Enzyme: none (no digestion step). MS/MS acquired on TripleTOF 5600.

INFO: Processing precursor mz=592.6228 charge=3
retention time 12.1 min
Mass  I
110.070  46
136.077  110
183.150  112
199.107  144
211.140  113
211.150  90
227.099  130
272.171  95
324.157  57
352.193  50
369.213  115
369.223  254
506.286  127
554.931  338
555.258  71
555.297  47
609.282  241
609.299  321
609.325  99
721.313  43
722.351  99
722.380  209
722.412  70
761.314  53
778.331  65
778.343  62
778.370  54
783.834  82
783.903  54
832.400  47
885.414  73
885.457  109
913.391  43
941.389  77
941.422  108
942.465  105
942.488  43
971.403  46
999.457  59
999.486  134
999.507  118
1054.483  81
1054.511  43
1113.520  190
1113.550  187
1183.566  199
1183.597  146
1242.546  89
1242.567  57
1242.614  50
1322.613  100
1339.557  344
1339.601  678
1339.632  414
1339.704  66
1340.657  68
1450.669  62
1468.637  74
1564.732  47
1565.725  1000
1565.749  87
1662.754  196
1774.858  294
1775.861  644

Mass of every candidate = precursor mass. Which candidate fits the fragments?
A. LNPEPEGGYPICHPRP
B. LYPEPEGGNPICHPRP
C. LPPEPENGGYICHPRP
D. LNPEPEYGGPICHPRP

(C)
Matched b and y ions stand at 8 for A, 7 for B, 16 for C and 8 for D.

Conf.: 0.99
Assignments: 110.070 = immonium H; 136.077 = immonium Y; 183.150 = a(2); 211.140 = b(2); 272.171 = y(2); 324.157 = internal PPE; 352.193 = y(3)-NH3; 369.223 = y(3); 506.286 = y(4); 554.931 = y(15)+++; 609.299 = y(5); 722.380 = y(6); 885.457 = y(7); 942.465 = y(8); 999.486 = y(9); 1054.483 = b(10); 1113.520 = y(10); 1242.567 = y(11); 1322.613 = y(12)-NH3; 1339.632 = y(12); 1450.669 = y(13)-H2O; 1468.637 = y(13); 1565.725 = y(14); 1662.754 = y(15); 1775.861 = parent